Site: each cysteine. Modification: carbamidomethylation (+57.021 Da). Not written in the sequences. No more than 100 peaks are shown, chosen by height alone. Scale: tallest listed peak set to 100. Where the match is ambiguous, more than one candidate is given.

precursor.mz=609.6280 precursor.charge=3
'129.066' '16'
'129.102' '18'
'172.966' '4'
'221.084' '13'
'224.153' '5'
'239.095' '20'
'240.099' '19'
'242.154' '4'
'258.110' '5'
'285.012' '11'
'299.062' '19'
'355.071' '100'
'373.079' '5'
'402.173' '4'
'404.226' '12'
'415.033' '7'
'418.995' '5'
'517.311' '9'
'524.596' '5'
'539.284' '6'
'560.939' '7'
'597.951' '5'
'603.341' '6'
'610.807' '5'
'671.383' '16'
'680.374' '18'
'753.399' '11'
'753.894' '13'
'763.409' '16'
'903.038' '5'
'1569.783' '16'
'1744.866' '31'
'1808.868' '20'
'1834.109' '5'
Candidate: EQANDKGEKM[Oxidation]YIQTR
Reliability: fairly high
Mods: oxidation on M10
Chemical formula: C75H123N23O28S
Calculated mass: 1825.8629 Da
Mass error: -0.4 ppm
Explained intensity: 17%
Neutral mass: 1825.862 Da
Residues the ladder does not order: E1-Q2, A3-M10, Q13-R15
Labelled peaks:
m/z 258.110: b2+
m/z 404.226: y3+
m/z 517.311: y4+
m/z 680.374: y5+
m/z 763.409: y6-CH4SO+
m/z 1569.783: y13+

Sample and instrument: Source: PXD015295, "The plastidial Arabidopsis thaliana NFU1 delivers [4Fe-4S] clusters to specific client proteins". Source species: Arabidopsis thaliana. The sample: material: seedlings; time: 14 days; extract: anti-GFP co-immunoprecipitate. Protein cleavage by trypsin. Recorded on Q Exactive. Note that fragments of known charge are reported as if singly charged.